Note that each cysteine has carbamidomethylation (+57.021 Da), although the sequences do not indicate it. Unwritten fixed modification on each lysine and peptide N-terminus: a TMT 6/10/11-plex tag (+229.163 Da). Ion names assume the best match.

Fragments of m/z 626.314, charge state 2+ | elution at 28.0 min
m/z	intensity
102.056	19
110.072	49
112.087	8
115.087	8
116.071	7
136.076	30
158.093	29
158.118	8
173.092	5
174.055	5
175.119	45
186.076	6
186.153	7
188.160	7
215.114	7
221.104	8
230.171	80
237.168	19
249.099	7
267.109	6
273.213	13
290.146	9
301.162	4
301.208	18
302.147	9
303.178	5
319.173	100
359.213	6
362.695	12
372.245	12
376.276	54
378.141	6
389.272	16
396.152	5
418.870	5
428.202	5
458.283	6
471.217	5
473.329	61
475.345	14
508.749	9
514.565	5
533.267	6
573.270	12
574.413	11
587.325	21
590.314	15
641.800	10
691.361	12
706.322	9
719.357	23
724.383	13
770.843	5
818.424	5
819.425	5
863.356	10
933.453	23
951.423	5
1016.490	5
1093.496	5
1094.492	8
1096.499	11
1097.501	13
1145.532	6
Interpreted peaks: imm(E) 102.056, imm(R-NH3) 112.087, y1-NH3 158.093, y1 175.119, y2-NH3 215.114, whole tag 230.171, a1 273.213, y3-H2O 301.162, b1 301.208, y3-NH3 302.147, y3 319.173, b2 372.245, y5 533.267, b3 590.314, a4 691.361, b4 719.357, b5 818.424, b5+i 819.425, y7-NH3 863.356, b6 933.453, y8 951.423
Top candidate: AAW[Dioxidation]EVDSGR
Est. probability: 90%
Modifications: dioxidation on W3; Calculated mass: 1250.6094 Da; Matched intensity: 46%; Backbone bonds with an ion: 7 of 8; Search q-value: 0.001; Organism: Mus musculus; Precursor neutral mass: 1250.613 Da

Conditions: Derived from Mus musculus. The sample: strain: C57BL/6 background; material: tibialis anterior muscle; health: mixed: healthy and Duchenne muscular dystrophy models; time: 80 weeks of age; multiplexed genotypes: wild type, mdx, mdx52 (3 mice each); fraction: IEF fraction 37. The protein sample was treated with trypsin for digestion. Tandem mass spectra were obtained on Q Exactive by means of HCD fragmentation.